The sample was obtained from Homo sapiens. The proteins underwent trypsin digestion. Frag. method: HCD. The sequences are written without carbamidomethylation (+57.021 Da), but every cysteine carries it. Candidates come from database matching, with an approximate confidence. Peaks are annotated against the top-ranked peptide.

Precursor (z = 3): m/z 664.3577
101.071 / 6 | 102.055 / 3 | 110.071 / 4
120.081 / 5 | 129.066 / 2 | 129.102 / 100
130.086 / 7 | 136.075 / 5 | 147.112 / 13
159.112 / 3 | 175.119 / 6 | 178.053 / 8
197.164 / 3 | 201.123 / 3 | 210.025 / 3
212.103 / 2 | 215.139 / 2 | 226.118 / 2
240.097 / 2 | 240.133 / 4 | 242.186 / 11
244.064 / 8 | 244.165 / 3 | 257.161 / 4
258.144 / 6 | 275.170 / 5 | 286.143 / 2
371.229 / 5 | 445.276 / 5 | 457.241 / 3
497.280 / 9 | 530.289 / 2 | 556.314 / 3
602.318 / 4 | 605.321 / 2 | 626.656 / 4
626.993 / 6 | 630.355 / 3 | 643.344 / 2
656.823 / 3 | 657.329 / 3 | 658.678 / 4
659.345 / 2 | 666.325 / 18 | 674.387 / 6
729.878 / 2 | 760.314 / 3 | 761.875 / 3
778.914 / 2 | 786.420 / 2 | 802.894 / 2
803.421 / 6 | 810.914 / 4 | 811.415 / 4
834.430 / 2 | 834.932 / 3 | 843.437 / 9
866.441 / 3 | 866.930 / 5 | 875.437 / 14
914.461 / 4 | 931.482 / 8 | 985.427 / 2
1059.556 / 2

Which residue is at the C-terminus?
K (lysine).

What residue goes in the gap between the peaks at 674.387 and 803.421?
Difference 129.034, in line with glutamate (E) (residue mass 129.043).

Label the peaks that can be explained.
101.071 -> imm Q, 102.055 -> imm E, 129.102 -> y1-H2O, 130.086 -> y1-NH3, 147.112 -> y1, 242.186 -> b2, 257.161 -> y2-H2O, 258.144 -> y2-NH3, 275.170 -> y2, 371.229 -> b3, 445.276 -> y4, 457.241 -> y8-H2O^2, 530.289 -> y9^2, 556.314 -> y5-NH3, 626.656 -> y16^3, 626.993 -> y16^3 isotope, 630.355 -> y11^2, 658.678 -> p-NH3^3, 659.345 -> b11^2, 674.387 -> y6, 778.914 -> y14-CH4SO^2, 803.421 -> y7, 810.914 -> y14^2, 811.415 -> y14^2 isotope, 843.437 -> y15-CH4SO^2, 866.441 -> y15-H2O^2, 866.930 -> y15-NH3^2, 875.437 -> y15^2, 914.461 -> b8-H2O, 931.482 -> y8

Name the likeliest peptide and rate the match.
- LKEVM[Oxidation]DSLKQETQGLQK (fairly high)